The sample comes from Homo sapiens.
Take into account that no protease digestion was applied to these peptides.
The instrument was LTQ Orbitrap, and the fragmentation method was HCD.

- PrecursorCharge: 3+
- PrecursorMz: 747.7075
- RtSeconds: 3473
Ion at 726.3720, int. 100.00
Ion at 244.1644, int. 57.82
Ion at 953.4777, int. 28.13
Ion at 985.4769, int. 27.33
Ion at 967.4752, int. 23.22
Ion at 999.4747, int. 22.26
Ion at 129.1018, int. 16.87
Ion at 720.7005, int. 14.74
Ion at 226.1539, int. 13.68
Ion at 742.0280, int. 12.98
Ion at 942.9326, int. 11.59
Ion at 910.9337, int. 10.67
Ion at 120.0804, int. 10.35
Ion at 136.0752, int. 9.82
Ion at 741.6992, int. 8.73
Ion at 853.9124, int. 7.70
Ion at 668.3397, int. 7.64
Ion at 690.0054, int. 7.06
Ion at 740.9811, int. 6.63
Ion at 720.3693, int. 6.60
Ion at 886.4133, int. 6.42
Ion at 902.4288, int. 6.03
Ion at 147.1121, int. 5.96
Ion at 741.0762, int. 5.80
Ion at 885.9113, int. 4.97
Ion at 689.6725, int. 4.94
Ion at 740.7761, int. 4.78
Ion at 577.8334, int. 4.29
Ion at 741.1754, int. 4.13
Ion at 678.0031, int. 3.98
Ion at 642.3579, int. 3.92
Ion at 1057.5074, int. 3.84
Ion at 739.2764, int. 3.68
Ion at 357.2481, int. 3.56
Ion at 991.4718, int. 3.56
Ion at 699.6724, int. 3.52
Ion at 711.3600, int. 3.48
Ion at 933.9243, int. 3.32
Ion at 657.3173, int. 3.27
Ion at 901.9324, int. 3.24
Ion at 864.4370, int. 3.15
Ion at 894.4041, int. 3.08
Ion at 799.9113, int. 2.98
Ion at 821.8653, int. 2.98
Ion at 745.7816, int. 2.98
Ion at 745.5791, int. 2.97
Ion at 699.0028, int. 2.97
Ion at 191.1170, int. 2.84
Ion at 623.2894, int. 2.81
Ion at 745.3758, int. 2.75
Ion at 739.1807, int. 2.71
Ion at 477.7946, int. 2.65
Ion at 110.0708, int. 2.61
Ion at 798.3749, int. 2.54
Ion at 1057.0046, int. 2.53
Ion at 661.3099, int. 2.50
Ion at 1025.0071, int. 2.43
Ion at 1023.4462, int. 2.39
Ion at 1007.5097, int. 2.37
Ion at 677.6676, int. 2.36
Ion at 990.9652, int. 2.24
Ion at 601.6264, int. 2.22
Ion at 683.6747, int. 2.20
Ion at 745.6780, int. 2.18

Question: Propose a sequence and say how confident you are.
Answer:
1. [Gln->pyro-Glu]-QVM[Oxidation]REWEEAERQAKNLPK | 0.99

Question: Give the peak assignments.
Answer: parent-CH4SO+++ = 726.37 | y2 = 244.16 | b16++ = 999.47 | y1-H2O = 129.10 | y2-H2O = 226.15 | parent-NH3+++ = 742.03 | b15++ = 942.93 | parent-H2O+++ = 741.70 | b14++ 13C = 886.41 | y1 = 147.11 | b14++ = 885.91 | y10++ = 577.83 | y16+++ 13C = 678.00 | y11++ = 642.36 | y3 = 357.25 | b16-NH3++ 13C = 991.47 | b15-H2O++ = 933.92 | y14++ = 864.44 | b7-CH4SO = 894.40 | y13++ = 799.91 | b13++ = 821.87 | y8++ = 477.79 | b8-CH4SO = 1023.45 | y16+++ = 677.67 | b16-NH3++ = 990.97